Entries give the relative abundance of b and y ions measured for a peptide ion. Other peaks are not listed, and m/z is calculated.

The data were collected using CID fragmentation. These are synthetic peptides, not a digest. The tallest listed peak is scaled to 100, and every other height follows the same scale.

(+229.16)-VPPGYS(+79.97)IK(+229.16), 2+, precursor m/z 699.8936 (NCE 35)
1070.548:55.0 [y(7)]
1023.511:7.0 [b(7)]
973.496:35.0 [y(6)]
910.427:4.0 [b(6)]
876.443:21.0 [y(5)]
819.422:3.0 [y(4)]
743.429:5.0 [b(5)]
656.358:50.0 [y(3)]
580.366:6.0 [b(4)]
535.778:34.0 [y(7)++]
523.344:3.0 [b(3)]
489.360:35.0 [y(2)]
487.251:100.0 [y(6)++]
438.725:5.0 [y(5)++]
426.291:3.0 [b(2)]
410.214:1.0 [y(4)++]
376.276:48.0 [y(1)]
329.239:74.0 [b(1)]

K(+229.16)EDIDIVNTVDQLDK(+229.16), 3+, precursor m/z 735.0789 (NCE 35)
1373.784:3.0 [y(10)]
1257.689:3.0 [b(9)]
1161.631:9.0 [y(8)]
1156.641:9.0 [b(8)]
1047.588:4.5 [y(7)]
1042.598:17.9 [b(7)]
946.541:17.9 [y(6)]
943.530:22.4 [b(6)]
923.486:17.9 [y(14)++]
914.481:73.1 [b(14)++]
858.964:6.0 [y(13)++]
856.967:100.0 [b(13)++]
847.472:86.6 [y(5)]
830.446:20.9 [b(5)]
801.451:29.9 [y(12)++]
800.425:82.1 [b(12)++]
744.909:6.0 [y(11)++]
715.419:65.7 [b(4)]
687.396:6.0 [y(10)++]
678.882:43.3 [b(10)++]
630.854:20.9 [y(9)++]
629.348:41.8 [b(9)++]
604.387:61.2 [y(3)]
602.335:9.0 [b(3)]
581.319:10.4 [y(8)++]
578.824:14.9 [b(8)++]
524.298:7.5 [y(7)++]
521.803:22.4 [b(7)++]
491.303:85.1 [y(2)]
487.308:7.5 [b(2)]
473.774:19.4 [y(6)++]
472.269:22.4 [b(6)++]
424.240:1.5 [y(5)++]
415.727:4.5 [b(5)++]
376.276:70.2 [y(1)]
301.671:3.0 [b(3)++]

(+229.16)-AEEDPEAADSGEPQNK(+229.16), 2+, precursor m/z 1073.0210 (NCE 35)
1844.835:1.0 [y(15)]
1769.766:1.0 [b(15)]
1715.792:2.0 [y(14)]
1655.723:2.0 [b(14)]
1586.750:4.0 [y(13)]
1471.723:76.0 [y(12)]
1430.612:24.0 [b(12)]
1301.569:2.0 [b(11)]
1245.627:9.0 [y(10)]
1244.548:4.0 [b(10)]
1174.590:5.0 [y(9)]
1157.516:32.0 [b(9)]
1103.553:7.0 [y(8)]
1042.489:6.0 [b(8)]
988.526:41.0 [y(7)]
971.452:7.0 [b(7)]
901.494:8.0 [y(6)]
900.415:9.0 [b(6)]
844.473:2.0 [y(5)]
715.430:39.0 [y(4)]
674.319:100.0 [b(4)]
559.292:9.0 [b(3)]
490.319:3.0 [y(2)]
430.250:5.0 [b(2)]
376.276:2.0 [y(1)]

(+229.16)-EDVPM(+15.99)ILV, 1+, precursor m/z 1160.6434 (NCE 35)
1043.564:84.0 [b(7)]
930.480:44.0 [b(6)]
817.396:17.0 [b(5)]
687.411:4.0 [y(6)]
670.361:3.0 [b(4)]
588.343:11.0 [y(5)]
573.308:100.0 [b(3)]
474.240:70.0 [b(2)]
359.213:4.0 [b(1)]

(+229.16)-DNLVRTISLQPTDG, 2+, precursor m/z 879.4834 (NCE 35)
1413.770:3.0 [y(13)]
1369.800:22.0 [b(10)]
1241.741:12.0 [b(9)]
1186.643:2.0 [y(11)]
1128.657:5.0 [b(8)]
1087.574:2.0 [y(10)]
1041.625:3.0 [b(7)]
928.541:1.0 [b(6)]
841.967:100.0 [b(13)++]
830.425:2.0 [y(8)]
827.494:3.0 [b(5)]
784.454:11.0 [b(12)++]
733.930:5.0 [b(11)++]
717.341:1.0 [y(7)]
707.388:2.0 [y(13)++]
685.404:39.0 [b(10)++]
671.393:14.0 [b(4)]
650.367:1.0 [y(12)++]
630.309:5.0 [y(6)]
621.374:4.0 [b(9)++]
572.324:2.0 [b(3)]
564.832:2.0 [b(8)++]
544.291:2.0 [y(10)++]
521.316:3.0 [b(7)++]
517.225:1.0 [y(5)]
459.240:2.0 [b(2)]
389.167:10.0 [y(4)]
345.197:6.0 [b(1)]
292.114:1.0 [y(3)]

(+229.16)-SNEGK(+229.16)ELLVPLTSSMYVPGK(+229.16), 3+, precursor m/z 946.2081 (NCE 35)
1734.007:3.0 [y(14)]
1507.839:2.0 [y(12)]
1428.846:23.0 [b(9)]
1408.771:25.0 [y(11)]
1329.778:7.0 [b(8)]
1311.718:1.0 [y(10)]
1260.711:3.0 [y(19)++]
1231.174:4.0 [b(19)++]
1216.694:2.0 [b(7)]
1203.690:2.0 [y(18)++]
1202.664:1.0 [b(18)++]
1198.634:6.0 [y(9)]
1154.137:84.0 [b(17)++]
1139.168:2.0 [y(17)++]
1104.603:47.0 [b(16)++]
1103.610:4.0 [b(6)]
1097.586:8.0 [y(8)]
1023.071:22.0 [b(15)++]
1010.554:6.0 [y(7)]
974.567:2.0 [b(5)]
957.551:4.0 [b(14)++]
932.029:5.0 [y(15)++]
923.522:19.0 [y(6)]
914.035:43.0 [b(13)++]
870.519:13.0 [b(12)++]
867.507:4.0 [y(14)++]
819.995:13.0 [b(11)++]
810.965:2.0 [y(13)++]
792.482:16.0 [y(5)]
763.453:4.0 [b(10)++]
754.423:2.0 [y(12)++]
714.927:100.0 [b(9)++]
704.889:3.0 [y(11)++]
665.393:50.0 [b(8)++]
656.363:2.0 [y(10)++]
629.418:13.0 [y(4)]
617.309:3.0 [b(4)]
608.851:20.0 [b(7)++]
560.288:3.0 [b(3)]
552.308:9.0 [b(6)++]
530.350:62.0 [y(3)]
505.781:2.0 [y(7)++]
487.787:2.0 [b(5)++]
433.297:3.0 [y(2)]
376.276:15.0 [y(1)]
315.213:1.0 [y(4)++]

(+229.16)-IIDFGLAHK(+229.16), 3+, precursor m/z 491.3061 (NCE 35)
959.576:12.0 [b(7)]
888.539:10.0 [b(6)]
775.455:21.0 [b(5)]
718.434:1.0 [b(4)]
584.372:10.0 [y(3)]
571.365:46.0 [b(3)]
565.332:2.0 [y(8)++]
548.821:13.0 [b(8)++]
513.335:32.0 [y(2)]
451.276:100.0 [y(6)++]
377.742:8.0 [y(5)++]
376.276:28.0 [y(1)]
349.232:4.0 [y(4)++]
343.254:1.0 [b(1)]
292.690:18.0 [y(3)++]
257.171:35.0 [y(2)++]

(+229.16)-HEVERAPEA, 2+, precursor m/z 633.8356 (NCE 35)
900.442:21.0 [y(8)]
880.484:9.0 [b(5)]
771.400:21.0 [y(7)]
724.383:17.0 [b(4)]
672.331:6.0 [y(6)]
595.340:18.0 [b(3)]
589.312:100.0 [b(8)++]
543.289:21.0 [y(5)]
524.790:13.0 [b(7)++]
496.272:20.0 [b(2)]
476.264:17.0 [b(6)++]
440.746:31.0 [b(5)++]
387.187:7.0 [y(4)]
386.203:5.0 [y(7)++]
367.229:13.0 [b(1)]
362.695:7.0 [b(4)++]
316.150:10.0 [y(3)]

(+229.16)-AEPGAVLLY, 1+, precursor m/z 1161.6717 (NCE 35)
980.598:100.0 [b(8)]
867.514:86.0 [b(7)]
861.472:3.0 [y(8)]
754.430:63.0 [b(6)]
732.429:20.0 [y(7)]
655.361:37.0 [b(5)]
584.324:8.0 [b(4)]
527.303:2.0 [b(3)]
430.250:29.0 [b(2)]
408.249:1.0 [y(3)]